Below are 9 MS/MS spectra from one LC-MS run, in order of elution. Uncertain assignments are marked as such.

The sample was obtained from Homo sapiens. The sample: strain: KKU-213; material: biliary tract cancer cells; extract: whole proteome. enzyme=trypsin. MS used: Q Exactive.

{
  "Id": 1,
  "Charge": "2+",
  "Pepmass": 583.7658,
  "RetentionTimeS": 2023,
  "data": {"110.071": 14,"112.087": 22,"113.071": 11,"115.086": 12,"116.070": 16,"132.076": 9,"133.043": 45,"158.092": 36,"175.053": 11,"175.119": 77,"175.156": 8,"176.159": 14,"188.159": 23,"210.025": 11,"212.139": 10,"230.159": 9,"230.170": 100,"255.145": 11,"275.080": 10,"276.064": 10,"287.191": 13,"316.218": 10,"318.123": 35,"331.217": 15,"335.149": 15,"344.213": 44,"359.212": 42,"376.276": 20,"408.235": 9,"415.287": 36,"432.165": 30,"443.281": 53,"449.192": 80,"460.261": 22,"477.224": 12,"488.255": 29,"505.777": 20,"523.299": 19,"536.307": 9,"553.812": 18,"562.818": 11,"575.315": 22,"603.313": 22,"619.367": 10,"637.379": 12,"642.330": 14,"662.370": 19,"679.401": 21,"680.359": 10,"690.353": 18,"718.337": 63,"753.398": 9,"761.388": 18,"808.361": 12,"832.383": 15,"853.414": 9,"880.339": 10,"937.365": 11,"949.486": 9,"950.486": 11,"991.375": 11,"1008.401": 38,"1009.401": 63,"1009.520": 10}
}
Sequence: [TMT6plex]-GGVC[Carbamidomethyl]DNC[Carbamidomethyl]R (confident)
Share of listed intensity explained: 51%
Backbone bonds with an ion: 7 of 7
Precursor neutral mass: 1165.517 Da
Peak identities:
- y1+, 175.119
- y2+, 335.149
- y3+, 449.192
- y7+, 880.339
- b1+, 287.191
- b2+, 344.213
- b3+, 443.281
- b4+, 603.313
- b5+, 718.337
- b6+, 832.383
- y1-NH3+, 158.092
- y2-NH3+, 318.123
- y3-NH3+, 432.165
- a2+, 316.218
- a3+, 415.287
- a4+, 575.315
- immonium R-NH3, 112.087
- immonium C(cam), 133.043
- tag ion, 230.170

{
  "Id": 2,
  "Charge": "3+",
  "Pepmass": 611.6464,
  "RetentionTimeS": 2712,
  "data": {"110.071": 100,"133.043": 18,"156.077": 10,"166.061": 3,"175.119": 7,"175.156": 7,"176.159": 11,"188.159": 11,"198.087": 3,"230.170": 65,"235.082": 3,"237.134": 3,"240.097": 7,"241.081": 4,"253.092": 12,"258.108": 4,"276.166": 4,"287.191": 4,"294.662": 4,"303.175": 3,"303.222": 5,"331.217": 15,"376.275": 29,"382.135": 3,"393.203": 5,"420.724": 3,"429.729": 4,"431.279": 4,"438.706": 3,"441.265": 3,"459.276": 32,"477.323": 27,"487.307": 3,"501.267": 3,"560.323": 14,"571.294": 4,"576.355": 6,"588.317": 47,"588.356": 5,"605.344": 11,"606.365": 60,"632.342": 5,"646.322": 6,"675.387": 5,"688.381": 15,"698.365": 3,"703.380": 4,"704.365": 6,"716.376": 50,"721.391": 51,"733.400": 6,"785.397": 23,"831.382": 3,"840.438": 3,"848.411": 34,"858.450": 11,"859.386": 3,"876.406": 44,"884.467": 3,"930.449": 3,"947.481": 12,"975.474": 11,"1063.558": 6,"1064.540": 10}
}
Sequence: [TMT6plex]-TQEQC[Carbamidomethyl]VHN[Deamidated]ETK[TMT6plex] (confident)
Share of listed intensity explained: 80%
Backbone bonds with an ion: 10 of 10
Precursor neutral mass: 1831.917 Da
Peak identities:
- y1+, 376.275
- y2+, 477.323
- y3+, 606.365
- y4+, 721.391
- y5+, 858.450
- y5++, 429.729
- b1+, 331.217
- b2+, 459.276
- b3+, 588.317
- b4+, 716.376
- b5+, 876.406
- b6+, 975.474
- y3-H2O+, 588.356
- y4-H2O+, 703.380
- y4-NH3+, 704.365
- y5-H2O+, 840.438
- y5-H2O++, 420.724
- b2-H2O+, 441.265
- b3-NH3+, 571.294
- b4-H2O+, 698.365
- b5-NH3+, 859.386
- a1+, 303.222
- a2+, 431.279
- a3+, 560.323
- a4+, 688.381
- a5+, 848.411
- a6+, 947.481
- int VH, 237.134
- int QE-H2O, 240.097
- int HN[Deamidated], 253.092
- int QE, 258.108
- int HN[Deamidated]E, 382.135
- immonium H, 110.071
- immonium C(cam), 133.043
- tag ion, 230.170

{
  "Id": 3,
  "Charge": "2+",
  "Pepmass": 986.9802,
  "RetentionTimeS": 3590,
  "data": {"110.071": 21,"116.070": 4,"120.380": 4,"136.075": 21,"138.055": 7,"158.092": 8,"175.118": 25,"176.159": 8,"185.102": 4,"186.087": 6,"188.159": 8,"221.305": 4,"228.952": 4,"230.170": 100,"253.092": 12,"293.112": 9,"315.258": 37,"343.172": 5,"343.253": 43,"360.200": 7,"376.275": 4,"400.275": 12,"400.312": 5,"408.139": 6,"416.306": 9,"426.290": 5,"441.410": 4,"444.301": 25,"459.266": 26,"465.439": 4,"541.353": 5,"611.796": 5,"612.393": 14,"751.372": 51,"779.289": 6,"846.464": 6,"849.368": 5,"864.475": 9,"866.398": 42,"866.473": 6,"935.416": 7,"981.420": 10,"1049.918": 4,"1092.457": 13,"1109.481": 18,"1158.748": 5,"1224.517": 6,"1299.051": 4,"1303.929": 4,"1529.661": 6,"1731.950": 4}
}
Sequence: [TMT6plex]-ITPAHDQN[Deamidated]DYEVGQR (confident)
Share of listed intensity explained: 83%
Backbone bonds with an ion: 12 of 14
Precursor neutral mass: 1971.946 Da
Peak identities:
- y1+, 175.118
- y3+, 360.200
- y4+, 459.266
- y6+, 751.372
- y7+, 866.398
- y8+, 981.420
- y9+, 1109.481
- y10+, 1224.517
- y13+, 1529.661
- b1+, 343.253
- b2+, 444.301
- b3+, 541.353
- b4+, 612.393
- b6+, 864.475
- b9++, 611.796
- y1-NH3+, 158.092
- y3-NH3+, 343.172
- y7-NH3+, 849.368
- y9-NH3+, 1092.457
- b2-H2O+, 426.290
- b6-H2O+, 846.464
- a1+, 315.258
- a2+, 416.306
- int GQ, 186.087
- int HD, 253.092
- int YE, 293.112
- int DYE, 408.139
- immonium H, 110.071
- immonium Y, 136.075
- tag ion, 230.170

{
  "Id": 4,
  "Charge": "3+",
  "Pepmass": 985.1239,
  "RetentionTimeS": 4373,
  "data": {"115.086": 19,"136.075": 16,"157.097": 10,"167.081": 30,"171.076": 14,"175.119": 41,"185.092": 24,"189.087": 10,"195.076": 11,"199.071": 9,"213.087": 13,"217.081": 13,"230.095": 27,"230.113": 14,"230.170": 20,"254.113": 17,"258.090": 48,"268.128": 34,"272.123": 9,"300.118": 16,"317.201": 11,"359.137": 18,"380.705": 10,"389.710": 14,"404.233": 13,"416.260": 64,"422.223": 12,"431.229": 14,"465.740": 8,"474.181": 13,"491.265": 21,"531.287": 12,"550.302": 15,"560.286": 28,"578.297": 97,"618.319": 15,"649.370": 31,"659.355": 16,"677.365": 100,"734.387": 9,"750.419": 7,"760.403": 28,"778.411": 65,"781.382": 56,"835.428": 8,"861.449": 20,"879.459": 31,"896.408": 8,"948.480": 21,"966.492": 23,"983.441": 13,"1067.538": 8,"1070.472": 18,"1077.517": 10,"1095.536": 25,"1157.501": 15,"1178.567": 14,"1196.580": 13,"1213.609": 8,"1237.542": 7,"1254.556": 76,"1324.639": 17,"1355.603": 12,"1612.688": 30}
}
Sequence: [TMT6plex]-SGGELYIDYEEEEMETVEQSTQR picked at isotope +2 (possible); alternatively [TMT6plex]-RPDGC[Carbamidomethyl]GVC[Carbamidomethyl]GGDDSTC[Carbamidomethyl]RLVSGNLTDR (unlikely)
More than one sequence is compatible with the scan.
Precursor neutral mass: 2952.350 Da (M+2 peak)
Peak identities (best match):
- y1+, 175.119
- y4+, 491.265
- y8+, 948.480
- y9+, 1077.517
- b1+, 317.201
- b4+, 560.286
- y8-H2O++, 465.740
- immonium Y, 136.075
- tag ion, 230.170

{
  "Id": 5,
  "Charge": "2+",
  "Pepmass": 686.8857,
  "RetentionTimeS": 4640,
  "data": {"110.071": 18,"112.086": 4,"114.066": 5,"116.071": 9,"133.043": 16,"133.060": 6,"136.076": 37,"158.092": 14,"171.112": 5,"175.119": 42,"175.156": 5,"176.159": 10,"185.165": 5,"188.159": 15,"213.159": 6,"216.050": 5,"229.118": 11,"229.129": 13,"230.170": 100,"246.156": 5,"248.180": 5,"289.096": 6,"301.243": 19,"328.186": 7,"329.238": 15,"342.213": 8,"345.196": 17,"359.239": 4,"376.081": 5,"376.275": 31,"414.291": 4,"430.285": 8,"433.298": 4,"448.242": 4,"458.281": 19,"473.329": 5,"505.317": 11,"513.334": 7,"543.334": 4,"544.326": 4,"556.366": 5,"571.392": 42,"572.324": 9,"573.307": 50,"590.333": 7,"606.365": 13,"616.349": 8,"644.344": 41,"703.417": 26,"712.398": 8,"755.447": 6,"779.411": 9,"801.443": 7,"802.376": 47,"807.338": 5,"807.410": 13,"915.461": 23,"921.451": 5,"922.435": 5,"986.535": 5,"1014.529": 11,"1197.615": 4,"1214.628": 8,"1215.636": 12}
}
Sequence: [TMT6plex]-VENN[Deamidated]DLVIAR (possible); alternatively [TMT6plex]-VEN[Deamidated]NDLVIAR (unlikely)
Same sequence; the site is what is uncertain.
Precursor neutral mass: 1371.757 Da
Peak identities (best match):
- y1+, 175.119
- y2+, 246.156
- y3+, 359.239
- y5+, 571.392
- y7+, 801.443
- b1+, 329.238
- b2+, 458.281
- b3+, 572.324
- b5+, 802.376
- b6+, 915.461
- b7+, 1014.529
- y1-NH3+, 158.092
- y2-NH3+, 229.129
- y3-NH3+, 342.213
- a1+, 301.243
- a2+, 430.285
- a3+, 544.326
- a7+, 986.535
- int DLV, 328.186
- immonium R-NH3, 112.086
- tag ion, 230.170

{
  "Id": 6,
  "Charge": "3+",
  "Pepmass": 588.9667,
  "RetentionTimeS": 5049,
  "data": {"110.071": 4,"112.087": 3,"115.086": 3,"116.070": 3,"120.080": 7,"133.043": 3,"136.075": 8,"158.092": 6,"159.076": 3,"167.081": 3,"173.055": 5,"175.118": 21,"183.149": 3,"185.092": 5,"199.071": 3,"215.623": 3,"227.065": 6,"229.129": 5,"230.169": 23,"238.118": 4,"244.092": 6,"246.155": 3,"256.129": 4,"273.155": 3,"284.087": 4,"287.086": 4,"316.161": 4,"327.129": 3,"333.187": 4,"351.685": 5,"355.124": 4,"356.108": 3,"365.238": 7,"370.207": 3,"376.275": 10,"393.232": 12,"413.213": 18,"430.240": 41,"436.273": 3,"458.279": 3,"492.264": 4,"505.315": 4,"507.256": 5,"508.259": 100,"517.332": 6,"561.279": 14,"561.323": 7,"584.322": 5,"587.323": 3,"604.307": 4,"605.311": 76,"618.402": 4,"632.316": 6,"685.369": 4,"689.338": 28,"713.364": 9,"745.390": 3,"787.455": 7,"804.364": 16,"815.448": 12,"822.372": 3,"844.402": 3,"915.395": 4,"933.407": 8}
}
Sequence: no reliable match
Precursor neutral mass: 1763.878 Da

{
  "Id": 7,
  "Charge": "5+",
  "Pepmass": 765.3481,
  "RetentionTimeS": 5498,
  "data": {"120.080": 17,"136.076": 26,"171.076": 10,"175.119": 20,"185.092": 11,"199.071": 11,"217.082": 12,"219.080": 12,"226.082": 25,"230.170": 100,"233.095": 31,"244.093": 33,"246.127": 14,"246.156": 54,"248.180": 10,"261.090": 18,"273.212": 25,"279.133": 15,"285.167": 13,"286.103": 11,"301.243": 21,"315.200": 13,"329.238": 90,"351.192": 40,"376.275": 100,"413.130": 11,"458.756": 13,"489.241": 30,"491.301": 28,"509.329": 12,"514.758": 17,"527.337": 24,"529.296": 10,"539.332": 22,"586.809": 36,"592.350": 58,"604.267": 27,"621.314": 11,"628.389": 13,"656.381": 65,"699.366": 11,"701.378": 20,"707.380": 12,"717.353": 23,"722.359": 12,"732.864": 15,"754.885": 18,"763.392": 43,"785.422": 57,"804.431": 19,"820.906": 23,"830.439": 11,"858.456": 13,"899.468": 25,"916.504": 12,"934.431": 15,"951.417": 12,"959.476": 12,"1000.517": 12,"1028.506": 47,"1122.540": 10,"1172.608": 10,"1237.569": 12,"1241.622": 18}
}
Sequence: [TMT6plex]-VPTEENEMSSEADMEC[Carbamidomethyl]LN[Deamidated]QRPPENPDTDK[TMT6plex] picked at isotope +1 (probable)
Share of listed intensity explained: 65%
Backbone bonds with an ion: 15 of 28
Precursor neutral mass: 3821.704 Da (M+1 peak)
Peak identities:
- y1+, 376.275
- y2+, 491.301
- y2++, 246.156
- y3+, 592.350
- y4+, 707.380
- y5+, 804.431
- y9+, 1241.622
- y9++, 621.314
- y10++, 699.366
- y11++, 763.392
- y12++, 820.906
- b1+, 329.238
- b3+, 527.337
- b4+, 656.381
- b5+, 785.422
- b6+, 899.468
- b7+, 1028.506
- y11-NH3++, 754.885
- b3-H2O+, 509.329
- a1+, 301.243
- a4+, 628.389
- a7+, 1000.517
- int SE-H2O, 199.071
- int SE, 217.082
- int MS, 219.080
- int EN-H2O, 226.082
- int EM-CO, 233.095
- int EN, 244.093
- int EM, 261.090
- int QR, 285.167
- tag ion, 230.170

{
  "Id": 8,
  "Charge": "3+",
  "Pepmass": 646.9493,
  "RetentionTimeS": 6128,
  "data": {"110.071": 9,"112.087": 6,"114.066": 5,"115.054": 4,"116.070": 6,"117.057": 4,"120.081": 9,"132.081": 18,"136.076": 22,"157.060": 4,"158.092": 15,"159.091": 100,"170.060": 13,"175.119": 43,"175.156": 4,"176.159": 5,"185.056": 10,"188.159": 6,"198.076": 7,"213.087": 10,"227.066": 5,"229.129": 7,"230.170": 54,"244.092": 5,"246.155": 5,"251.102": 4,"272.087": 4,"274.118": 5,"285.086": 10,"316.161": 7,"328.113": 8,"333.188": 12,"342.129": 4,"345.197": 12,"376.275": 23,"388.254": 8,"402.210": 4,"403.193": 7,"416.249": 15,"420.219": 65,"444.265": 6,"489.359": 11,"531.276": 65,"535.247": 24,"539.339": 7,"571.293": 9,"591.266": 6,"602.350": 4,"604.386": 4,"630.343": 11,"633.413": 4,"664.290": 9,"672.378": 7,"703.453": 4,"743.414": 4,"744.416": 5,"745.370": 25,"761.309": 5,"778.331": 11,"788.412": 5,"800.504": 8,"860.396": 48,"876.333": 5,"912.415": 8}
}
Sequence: [TMT6plex]-WDVDDWDNEN[Deamidated]SSAR (confident)
Share of listed intensity explained: 65%
Backbone bonds with an ion: 12 of 13
Precursor neutral mass: 1937.826 Da
Peak identities:
- y1+, 175.119
- y2+, 246.155
- y3+, 333.188
- y4+, 420.219
- y5+, 535.247
- y6+, 664.290
- y7+, 778.331
- b1+, 416.249
- b2+, 531.276
- b3+, 630.343
- b4+, 745.370
- b5+, 860.396
- y1-NH3+, 158.092
- y2-NH3+, 229.129
- y3-NH3+, 316.161
- y4-H2O+, 402.210
- y4-NH3+, 403.193
- y7-NH3+, 761.309
- y8-NH3+, 876.333
- a1+, 388.254
- a3+, 602.350
- int NE, 244.092
- immonium R-NH3, 112.087
- immonium W, 159.091
- tag ion, 230.170

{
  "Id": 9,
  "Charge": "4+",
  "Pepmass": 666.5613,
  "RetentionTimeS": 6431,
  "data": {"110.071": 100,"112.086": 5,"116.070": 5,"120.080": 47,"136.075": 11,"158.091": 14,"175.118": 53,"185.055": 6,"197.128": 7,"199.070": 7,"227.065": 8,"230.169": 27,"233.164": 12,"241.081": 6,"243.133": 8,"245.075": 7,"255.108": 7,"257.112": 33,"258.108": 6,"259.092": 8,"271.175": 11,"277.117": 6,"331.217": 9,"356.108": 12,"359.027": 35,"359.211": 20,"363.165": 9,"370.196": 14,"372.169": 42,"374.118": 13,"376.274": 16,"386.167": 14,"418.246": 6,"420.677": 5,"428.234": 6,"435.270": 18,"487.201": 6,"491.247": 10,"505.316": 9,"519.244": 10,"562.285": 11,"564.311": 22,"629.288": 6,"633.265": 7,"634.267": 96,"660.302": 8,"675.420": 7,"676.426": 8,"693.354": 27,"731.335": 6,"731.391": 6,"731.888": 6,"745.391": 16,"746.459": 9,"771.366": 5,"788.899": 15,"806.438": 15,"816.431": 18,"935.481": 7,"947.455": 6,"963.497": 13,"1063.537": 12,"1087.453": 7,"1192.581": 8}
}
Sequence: [TMT6plex]-EC[Carbamidomethyl]DHSNN[Deamidated]DRLEGAEIEEFLR (possible); alternatively [TMT6plex]-EC[Carbamidomethyl]DHSN[Deamidated]NDRLEGAEIEEFLR (unlikely)
Precursor neutral mass: 2662.216 Da
Peak identities (best match):
- y1+, 175.118
- y3+, 435.270
- y4+, 564.311
- y5+, 693.354
- y6+, 806.438
- y7+, 935.481
- y9+, 1063.537
- y10+, 1192.581
- y12++, 731.391
- y13++, 788.899
- b1+, 359.211
- b2+, 519.244
- b3+, 634.267
- b4++, 386.167
- y1-NH3+, 158.091
- y2-NH3+, 271.175
- y3-NH3+, 418.246
- b5-H2O++, 420.677
- a1+, 331.217
- a2+, 491.247
- int EE-H2O, 241.081
- int LE, 243.133
- int EGA, 258.108
- int EE, 259.092
- int EF, 277.117
- immonium H, 110.071
- immonium R-NH3, 112.086
- immonium F, 120.080
- tag ion, 230.169
- y12++ iso1, 731.888